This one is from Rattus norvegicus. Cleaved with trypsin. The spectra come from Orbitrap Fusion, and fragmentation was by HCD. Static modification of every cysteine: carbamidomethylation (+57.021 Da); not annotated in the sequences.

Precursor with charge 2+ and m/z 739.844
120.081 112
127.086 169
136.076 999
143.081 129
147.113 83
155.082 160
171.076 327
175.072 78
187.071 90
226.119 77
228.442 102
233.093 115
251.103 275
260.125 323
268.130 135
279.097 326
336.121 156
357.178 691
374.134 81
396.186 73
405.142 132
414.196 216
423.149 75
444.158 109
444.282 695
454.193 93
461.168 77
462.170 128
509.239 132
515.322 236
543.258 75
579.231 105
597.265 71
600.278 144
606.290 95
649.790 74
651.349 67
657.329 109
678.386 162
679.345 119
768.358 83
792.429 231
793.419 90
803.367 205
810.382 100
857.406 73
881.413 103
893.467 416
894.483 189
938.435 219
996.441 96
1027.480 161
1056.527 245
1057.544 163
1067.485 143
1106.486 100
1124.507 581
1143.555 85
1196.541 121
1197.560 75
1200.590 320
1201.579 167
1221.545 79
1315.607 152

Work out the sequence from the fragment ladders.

For the precursor at m/z 739.844 in charge state 2+, the neutral mass is 1477.673 Da.

y fragments, read from the C-terminus, starting with one water and one proton (19.018):
y1 147.113: +128.095 = K
y? 444.282: +297.169 = a gap, left open
y? 515.322: +71.040 = A
y? 678.386: +163.064 = Y
y? 792.429: +114.043 = N
y? 893.467: +101.038 = T
y? 1056.527: +163.060 = Y
y? 1143.555: +87.028 = S
y? 1200.590: +57.035 = G
y? 1315.607: +115.017 = D
End of the y ladder to MH+: 163.07 = Y

b fragments, read from the N-terminus, starting with one proton (1.007):
b2 279.097: +278.090 = a gap that may be D + Y, or F + M, or M + M(+15.99) (this step gives no order)
b3 336.121: +57.024 = G
b4 423.149: +87.028 = S

Sequence with mass gaps: YDGSYTNYA[297.169 Da]K.

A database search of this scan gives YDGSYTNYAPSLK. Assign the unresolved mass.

297.169 Da is PSL, whose residues add up to 297.169.
The peptide's calculated mass is 1477.673 Da.

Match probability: 0.99
Marked peaks:
136.076: Imm-Y
147.113: y1
251.103: a2
279.097: b2
336.121: b3
405.142: b4-H2O
423.149: b4
444.282: y4
515.322: y5
649.790: y12-NH3++
678.386: y6
792.429: y7
893.467: y8
1056.527: y9
1143.555: y10
1200.590: y11
1315.607: y12